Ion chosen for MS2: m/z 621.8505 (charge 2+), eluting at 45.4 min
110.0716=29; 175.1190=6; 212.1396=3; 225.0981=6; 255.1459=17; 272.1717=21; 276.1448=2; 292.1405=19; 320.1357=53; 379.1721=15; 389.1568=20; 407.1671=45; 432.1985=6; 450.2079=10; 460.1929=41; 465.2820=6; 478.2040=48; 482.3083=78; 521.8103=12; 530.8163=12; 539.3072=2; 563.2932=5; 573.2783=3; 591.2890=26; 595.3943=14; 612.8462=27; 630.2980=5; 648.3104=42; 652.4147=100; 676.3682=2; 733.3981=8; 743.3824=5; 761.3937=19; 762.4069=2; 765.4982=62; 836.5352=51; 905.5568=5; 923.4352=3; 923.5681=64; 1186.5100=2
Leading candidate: [Gln->pyro-Glu]-QAHSALGIPLPR
Conf.: confident, 99%
Mods: cyclisation to pyroglutamate on the N-terminus; Calculated monoisotopic mass: 1241.6881 Da; Mass error: -1.3 ppm; Cleavages seen: 9 of 11; Taxon: Homo sapiens
What each peak is:
110.0716=29 imm. H; 175.1190=6 y1; 212.1396=3 ?; 225.0981=6 internal-HS; 255.1459=17 y2-17; 272.1717=21 y2; 276.1448=2 ?; 292.1405=19 a3; 320.1357=53 b3; 379.1721=15 a4; 389.1568=20 b4-18; 407.1671=45 b4; 432.1985=6 ?; 450.2079=10 a5; 460.1929=41 b5-18; 465.2820=6 y4-17; 478.2040=48 b5; 482.3083=78 y4; 521.8103=12 y10-18(2+); 530.8163=12 y10(2+); 539.3072=2 ?; 563.2932=5 a6; 573.2783=3 b6-18; 591.2890=26 b6; 595.3943=14 y5; 612.8462=27 prec-18(2+); 630.2980=5 b7-18; 648.3104=42 b7; 652.4147=100 y6; 676.3682=2 ?; 733.3981=8 a8; 743.3824=5 b8-18; 761.3937=19 b8; 762.4069=2 ?; 765.4982=62 y7; 836.5352=51 y8; 905.5568=5 y9-18; 923.4352=3 ?; 923.5681=64 y9; 1186.5100=2 ?

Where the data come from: The analysed material came from Homo sapiens. Digestion of the proteins employed trypsin. How were the ions fragmented? By HCD.